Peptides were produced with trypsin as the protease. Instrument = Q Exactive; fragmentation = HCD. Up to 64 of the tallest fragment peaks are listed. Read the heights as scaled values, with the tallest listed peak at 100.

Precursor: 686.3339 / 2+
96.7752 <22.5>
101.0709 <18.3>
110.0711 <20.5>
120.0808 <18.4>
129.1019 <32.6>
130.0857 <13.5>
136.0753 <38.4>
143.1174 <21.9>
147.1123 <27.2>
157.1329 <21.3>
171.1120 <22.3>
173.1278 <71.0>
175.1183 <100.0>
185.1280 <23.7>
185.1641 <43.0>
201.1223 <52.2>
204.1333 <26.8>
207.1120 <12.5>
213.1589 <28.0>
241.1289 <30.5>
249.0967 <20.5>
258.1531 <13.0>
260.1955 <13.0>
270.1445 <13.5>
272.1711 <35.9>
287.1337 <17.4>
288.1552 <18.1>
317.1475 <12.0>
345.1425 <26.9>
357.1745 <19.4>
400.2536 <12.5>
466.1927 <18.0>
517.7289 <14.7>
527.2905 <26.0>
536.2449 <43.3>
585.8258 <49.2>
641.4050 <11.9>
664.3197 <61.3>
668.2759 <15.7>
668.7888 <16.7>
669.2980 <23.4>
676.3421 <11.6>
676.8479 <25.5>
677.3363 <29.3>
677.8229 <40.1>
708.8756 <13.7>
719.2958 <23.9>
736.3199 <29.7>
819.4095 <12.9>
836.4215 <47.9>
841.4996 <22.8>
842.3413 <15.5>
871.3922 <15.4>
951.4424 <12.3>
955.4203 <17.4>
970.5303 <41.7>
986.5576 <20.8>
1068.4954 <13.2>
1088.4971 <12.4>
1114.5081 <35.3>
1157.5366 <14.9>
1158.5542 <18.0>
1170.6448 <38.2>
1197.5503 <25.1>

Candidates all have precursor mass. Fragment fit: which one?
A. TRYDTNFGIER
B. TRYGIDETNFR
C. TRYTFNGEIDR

Option A, TRYDTNFGIER.

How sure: 0.99
Peak annotations: 175.1183: y1, 836.4215: y7, 951.4424: y8, 1114.5081: y9, 258.1531: b2, 536.2449: b4, 955.4203: b8, 1068.4954: b9, 1197.5503: b10, 287.1337: y2-17, 819.4095: y7-17, 241.1289: b2-17, 677.3363: p-18^2, 677.8229: p-17^2, 120.0808: Imm-F, 136.0753: Imm-Y